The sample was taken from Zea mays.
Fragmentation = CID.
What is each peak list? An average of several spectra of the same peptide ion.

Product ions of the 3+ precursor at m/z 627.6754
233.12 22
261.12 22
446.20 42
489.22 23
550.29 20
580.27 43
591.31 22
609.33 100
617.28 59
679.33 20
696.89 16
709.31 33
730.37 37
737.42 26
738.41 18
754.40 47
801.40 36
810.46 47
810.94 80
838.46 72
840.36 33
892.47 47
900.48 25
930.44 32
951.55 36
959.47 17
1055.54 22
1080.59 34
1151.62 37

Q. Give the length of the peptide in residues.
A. 16 residues long.

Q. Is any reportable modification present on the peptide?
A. Nope.

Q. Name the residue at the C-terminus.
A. K, lysine.

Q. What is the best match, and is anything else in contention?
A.
  PYIDQIAEITKPHVEK (0.99)

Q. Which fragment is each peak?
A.
609.33: y5
810.94: y14^2
838.46: y7
617.28: b5
892.47: y15^2
754.40: y13^2
1151.62: y10
730.37: b6
801.40: b7
951.55: y8
1080.59: y9
930.44: b8
737.42: y6
489.22: b4
261.12: b2
233.12: a2
696.89: y12^2